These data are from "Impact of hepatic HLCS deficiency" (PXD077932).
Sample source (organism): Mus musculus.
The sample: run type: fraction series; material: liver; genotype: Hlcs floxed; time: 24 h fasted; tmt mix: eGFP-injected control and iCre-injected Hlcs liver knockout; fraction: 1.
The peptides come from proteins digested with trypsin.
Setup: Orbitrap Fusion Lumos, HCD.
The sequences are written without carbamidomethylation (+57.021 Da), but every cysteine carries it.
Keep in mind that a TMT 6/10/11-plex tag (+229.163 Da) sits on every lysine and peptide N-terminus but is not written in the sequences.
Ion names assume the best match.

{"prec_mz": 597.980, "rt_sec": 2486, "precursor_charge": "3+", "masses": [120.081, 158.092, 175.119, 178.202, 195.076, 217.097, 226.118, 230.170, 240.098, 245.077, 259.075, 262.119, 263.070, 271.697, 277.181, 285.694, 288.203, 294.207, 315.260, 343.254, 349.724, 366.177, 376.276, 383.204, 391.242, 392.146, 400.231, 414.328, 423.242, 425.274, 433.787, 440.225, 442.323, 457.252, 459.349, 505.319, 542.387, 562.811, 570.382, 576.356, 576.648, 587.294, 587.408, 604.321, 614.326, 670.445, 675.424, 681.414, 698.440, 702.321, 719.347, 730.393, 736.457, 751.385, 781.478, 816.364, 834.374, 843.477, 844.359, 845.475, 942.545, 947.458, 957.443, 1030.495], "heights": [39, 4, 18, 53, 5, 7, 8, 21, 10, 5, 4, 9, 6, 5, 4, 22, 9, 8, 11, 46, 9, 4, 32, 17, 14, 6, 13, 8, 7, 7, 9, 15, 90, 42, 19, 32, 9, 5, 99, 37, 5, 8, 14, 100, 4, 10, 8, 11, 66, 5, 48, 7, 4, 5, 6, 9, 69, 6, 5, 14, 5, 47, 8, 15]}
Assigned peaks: y1 175.119, y3 400.231, y4 457.252, y5 604.321, y6 719.347, y7 834.374, y8 947.458, b1 343.254, b2 442.323, b3 570.382, b4 698.440, b5 845.475, y1-17 158.092, y3-17 383.204, y4-17 440.225, y5-17 587.294, y6-17 702.321, y7-18 816.364, y9-64 1030.495, b4-17 681.414, b5-64 781.478, a1 315.260, a2 414.328, a3 542.387, a4 670.445, precursor-64^3 576.648, internal PQ 226.118, F immonium 120.081, tag ion 230.170
ID: LVQQM(ox)LDDFGPQR (confidence 0.99)
Mods: oxidation on M5 | Calculated mass: 1790.9188 Da | Explained intensity: 68% | Cleavages seen: 11 of 12 | From protein: Uroporphyrinogen decarboxylase (Urod, P70697) | Residues: 320-332 | Protein's organism: Mus musculus